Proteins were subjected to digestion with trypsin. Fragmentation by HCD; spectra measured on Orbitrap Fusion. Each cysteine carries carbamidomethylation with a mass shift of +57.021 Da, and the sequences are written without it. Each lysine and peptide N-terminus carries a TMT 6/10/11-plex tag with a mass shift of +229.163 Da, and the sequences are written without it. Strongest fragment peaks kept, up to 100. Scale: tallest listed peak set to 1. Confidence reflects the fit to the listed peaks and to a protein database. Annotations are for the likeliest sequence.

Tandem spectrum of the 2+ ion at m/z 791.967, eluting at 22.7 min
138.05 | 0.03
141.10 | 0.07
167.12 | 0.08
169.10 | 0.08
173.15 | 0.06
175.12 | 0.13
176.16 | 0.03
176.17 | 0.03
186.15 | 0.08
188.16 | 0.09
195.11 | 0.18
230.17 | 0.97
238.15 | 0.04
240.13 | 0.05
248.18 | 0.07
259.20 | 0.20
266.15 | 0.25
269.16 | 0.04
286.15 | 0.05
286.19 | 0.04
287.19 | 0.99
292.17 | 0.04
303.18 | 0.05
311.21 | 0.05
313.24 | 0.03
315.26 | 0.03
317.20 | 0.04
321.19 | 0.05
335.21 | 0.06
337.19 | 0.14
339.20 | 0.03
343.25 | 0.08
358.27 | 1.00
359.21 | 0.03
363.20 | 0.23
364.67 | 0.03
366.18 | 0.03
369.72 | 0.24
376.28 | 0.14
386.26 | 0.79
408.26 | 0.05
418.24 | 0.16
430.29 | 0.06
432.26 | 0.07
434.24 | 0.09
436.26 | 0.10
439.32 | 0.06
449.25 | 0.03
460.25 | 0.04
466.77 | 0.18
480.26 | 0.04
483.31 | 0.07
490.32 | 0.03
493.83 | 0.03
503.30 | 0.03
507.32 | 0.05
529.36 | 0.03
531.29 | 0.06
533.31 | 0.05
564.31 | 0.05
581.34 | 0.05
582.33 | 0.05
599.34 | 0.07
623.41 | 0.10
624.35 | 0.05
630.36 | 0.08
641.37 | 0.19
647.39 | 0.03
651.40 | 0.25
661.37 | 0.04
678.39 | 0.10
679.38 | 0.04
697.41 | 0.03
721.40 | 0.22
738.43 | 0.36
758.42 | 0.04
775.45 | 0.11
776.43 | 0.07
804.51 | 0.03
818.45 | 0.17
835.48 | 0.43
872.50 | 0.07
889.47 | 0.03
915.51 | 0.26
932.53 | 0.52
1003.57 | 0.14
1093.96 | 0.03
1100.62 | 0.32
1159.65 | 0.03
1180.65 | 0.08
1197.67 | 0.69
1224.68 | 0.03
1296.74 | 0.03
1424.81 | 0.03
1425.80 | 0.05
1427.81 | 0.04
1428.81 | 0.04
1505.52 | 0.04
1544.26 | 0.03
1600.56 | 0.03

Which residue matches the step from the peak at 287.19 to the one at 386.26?
Measured gap 99.07 versus residue mass 99.07: a match to valine (V).

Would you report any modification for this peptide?
None to report.

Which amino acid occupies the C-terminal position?
R = arginine.

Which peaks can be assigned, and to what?
mz,ion
175.12,y1 +R
303.18,y2 +Q
641.37,y6
738.43,y7 +P
369.72,y7(2+)
835.48,y8 +P
418.24,y8(2+)
932.53,y9 +P
466.77,y9(2+)
1003.57,y10 +A
1100.62,y11 +P
1197.67,y12 +P
599.34,y12(2+)
1296.74,y13 +V
287.19,b1 +G
386.26,b2 +V
483.31,b3 +P
651.40,b5 +PA
286.15,y2-NH3
624.35,y6-NH3
721.40,y7-NH3
818.45,y8-NH3
915.51,y9-NH3
1180.65,y12-NH3
259.20,a1
358.27,a2
623.41,a5
141.10,internal PA-CO
167.12,internal PP-CO
169.10,internal PA
195.11,internal PP
240.13,internal PAA
266.15,internal PPA
292.17,internal PPP
337.19,internal PPAA
339.20,internal PAAV
363.20,internal PPAP
434.24,internal PPPAA
436.26,internal PPAAV
460.25,internal PPAPP
531.29,internal PPPPAA
533.31,internal PPPAAV
564.31,internal PPAAVQ
230.17,tag ion

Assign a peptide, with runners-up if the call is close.
GVPPAPPPPAAVQR
Confidence: near certain

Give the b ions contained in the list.
b1, b2, b3 and b5.

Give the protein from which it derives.
Potassium/sodium hyperpolarization-activated cyclic nucleotide-gated channel 1 (Hcn1, Q9JKB0), residues 868 to 881.

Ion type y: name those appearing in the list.
y1, y2, y6, y7, y8, y9, y10, y11, y12 and y13.